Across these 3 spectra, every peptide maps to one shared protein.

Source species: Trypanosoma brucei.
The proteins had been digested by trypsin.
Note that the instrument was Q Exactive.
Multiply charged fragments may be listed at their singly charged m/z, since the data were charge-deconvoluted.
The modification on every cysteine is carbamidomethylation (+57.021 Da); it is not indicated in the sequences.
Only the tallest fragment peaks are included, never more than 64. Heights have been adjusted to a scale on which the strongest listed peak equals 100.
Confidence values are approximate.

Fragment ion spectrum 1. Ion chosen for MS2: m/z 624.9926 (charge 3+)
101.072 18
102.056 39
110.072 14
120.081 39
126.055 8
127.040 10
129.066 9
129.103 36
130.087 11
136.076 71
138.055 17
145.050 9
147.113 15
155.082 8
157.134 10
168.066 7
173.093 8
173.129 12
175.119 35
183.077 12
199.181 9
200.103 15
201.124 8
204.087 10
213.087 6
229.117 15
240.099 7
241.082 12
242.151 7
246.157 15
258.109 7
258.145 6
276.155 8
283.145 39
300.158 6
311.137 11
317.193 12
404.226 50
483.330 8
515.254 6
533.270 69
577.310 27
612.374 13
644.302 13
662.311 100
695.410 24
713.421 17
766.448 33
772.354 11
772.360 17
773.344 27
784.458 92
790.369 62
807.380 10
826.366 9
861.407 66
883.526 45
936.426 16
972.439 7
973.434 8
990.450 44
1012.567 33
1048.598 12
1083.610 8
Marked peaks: y(6) 662.311 | b(7) 784.458 | y(5) 533.270 | y(8) 861.407 | y(7) 790.369 | y(4) 404.226 | b(8) 883.526 | y(9) 990.450 | immonium E 102.056 | y(1) 175.119 | b(7)-H2O 766.448 | b(9) 1012.567 | y(7)-NH3 773.344 | b(6)-H2O 695.410 | immonium Q 101.072 | y(7)-H2O 772.360 | b(6) 713.421 | internal AQ 200.103 | internal VE 229.117 | y(2) 246.157 | b(5) 612.374 | y(6)-H2O 644.302 | y(3) 317.193 | y(9)-H2O M+1 973.434 | internal TA-H2O 155.082 | internal TA 173.093 | b(4) 483.330 | internal VE-CO 201.124 | b(10) 1083.610 | internal QL 242.151 | internal QE 258.109 | internal QE-H2O 240.099 | y(9)-H2O 972.439 | internal AVE 300.158 | y(5)-H2O 515.254
Putative peptide: KQLLETAVEAQEESAAR, probability 0.99

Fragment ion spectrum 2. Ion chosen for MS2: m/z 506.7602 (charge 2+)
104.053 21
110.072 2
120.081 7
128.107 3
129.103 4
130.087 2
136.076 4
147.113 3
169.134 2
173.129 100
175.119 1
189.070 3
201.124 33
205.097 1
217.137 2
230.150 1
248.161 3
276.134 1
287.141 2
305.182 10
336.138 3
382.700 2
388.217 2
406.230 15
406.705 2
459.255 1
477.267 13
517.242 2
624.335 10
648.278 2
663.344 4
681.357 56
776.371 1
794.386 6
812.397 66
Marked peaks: a(2) 173.129 | y(8) 812.397 | y(7) 681.357 | b(2) 201.124 | immonium M 104.053 | y(4) 406.230 | y(5) 477.267 | y(6) 624.335 | y(3) 305.182 | immonium F 120.081 | y(8)-H2O 794.386 | y(1)-H2O 129.103 | y(7)-H2O 663.344 | y(1) 147.113 | y(2) 248.161 | internal MGF 336.138 | internal MG 189.070 | y(8)++ 406.705 | y(1)-NH3 130.087 | y(4)-H2O 388.217 | y(5)-H2O 459.255 | internal GFA 276.134 | internal GF 205.097 | y(2)-H2O 230.150
Putative peptide: SLMGFATGTK, probability 0.99

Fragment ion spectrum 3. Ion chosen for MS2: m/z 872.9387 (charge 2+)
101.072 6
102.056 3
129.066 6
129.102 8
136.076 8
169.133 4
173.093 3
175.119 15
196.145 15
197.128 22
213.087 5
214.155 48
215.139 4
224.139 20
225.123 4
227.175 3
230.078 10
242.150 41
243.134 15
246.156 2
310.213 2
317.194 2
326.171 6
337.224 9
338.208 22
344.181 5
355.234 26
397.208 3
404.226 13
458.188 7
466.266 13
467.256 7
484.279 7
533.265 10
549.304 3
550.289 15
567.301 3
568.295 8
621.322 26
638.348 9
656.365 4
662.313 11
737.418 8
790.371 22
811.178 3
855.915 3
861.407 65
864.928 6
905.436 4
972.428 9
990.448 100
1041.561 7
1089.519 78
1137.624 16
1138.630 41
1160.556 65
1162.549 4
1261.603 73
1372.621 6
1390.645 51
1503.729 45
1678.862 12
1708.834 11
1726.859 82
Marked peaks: y(9) 990.448 | y(10) 1089.519 | y(12) 1261.603 | y(8) 861.407 | y(11) 1160.556 | y(13) 1390.645 | a(2) 214.155 | y(14) 1503.729 | b(2) 242.150 | b(3) 355.234 | b(3)-NH3 338.208 | y(7) 790.371 | b(2)-H2O 224.139 | y(1) 175.119 | internal LE 243.134 | y(4) 404.226 | b(4)-H2O 466.266 | y(6) 662.313 | y(5) 533.265 | b(6)-H2O 638.348 | b(3)-H2O 337.224 | b(5)-NH3 568.295 | b(7)-H2O 737.418 | b(4) 484.279 | internal EAQE 458.188 | a(1) 101.072 | internal LET-H2O 326.171 | internal LET 344.181 | internal LE-CO 215.139 | b(2)-NH3 225.123 | b(6) 656.365 | internal LL 227.175 | internal TA 173.093 | immonium E 102.056 | y(2) 246.156 | y(3) 317.194
Putative peptide: QLLETAVEAQEESAAR, probability 0.99

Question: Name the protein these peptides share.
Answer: Intraflagellar transport protein 43 (30M24.315, Q586Q5).

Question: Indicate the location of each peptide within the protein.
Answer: SLMGFATGTK (25-34), KQLLETAVEAQEESAAR (188-204), QLLETAVEAQEESAAR (189-204).

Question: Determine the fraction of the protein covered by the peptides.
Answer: The peptides cover 27 of the 237 residues, i.e. 11%.